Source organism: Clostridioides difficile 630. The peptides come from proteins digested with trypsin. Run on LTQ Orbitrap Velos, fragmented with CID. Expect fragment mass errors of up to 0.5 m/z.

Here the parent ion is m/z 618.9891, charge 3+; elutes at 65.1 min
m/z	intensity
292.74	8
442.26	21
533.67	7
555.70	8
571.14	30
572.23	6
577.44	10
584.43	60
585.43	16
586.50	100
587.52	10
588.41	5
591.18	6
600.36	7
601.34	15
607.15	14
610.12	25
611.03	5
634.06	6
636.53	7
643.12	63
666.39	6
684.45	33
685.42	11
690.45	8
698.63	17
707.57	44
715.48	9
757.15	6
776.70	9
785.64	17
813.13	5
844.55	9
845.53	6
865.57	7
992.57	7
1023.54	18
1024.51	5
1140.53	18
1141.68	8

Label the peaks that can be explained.
y5 584.43 | y5(2+) 292.74 | y6 715.48 | y7 844.55 | y10(2+) 586.50 | y11(2+) 643.12 | y12(2+) 707.57 | y13(2+) 757.15 | y14(2+) 785.64 | b5 442.26 | b7 684.45 | b11 1140.53 | b11(2+) 571.14 | b12(2+) 636.53 | y10-H2O(2+) 577.44 | y11-H2O(2+) 634.06 | y12-H2O(2+) 698.63 | y14-H2O(2+) 776.70 | b7-H2O 666.39 | y5+i 585.43 | b7+i 685.42 | b11+i 1141.68

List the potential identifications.
GDLGVEIPTEEMPIVQK
Confidence: 99%
Other possibilities: none in contention

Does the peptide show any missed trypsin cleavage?
None were missed.

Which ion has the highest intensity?
Ion y10(2+) is the peak at m/z 586.50: the last 10 residues (PTEEMPIVQK), charge 2+.

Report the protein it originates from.
Pyruvate kinase (pyk, Q180P2), residues 247 to 263.

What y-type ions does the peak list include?
y5, y6, y7, y10, y11, y12, y13 and y14.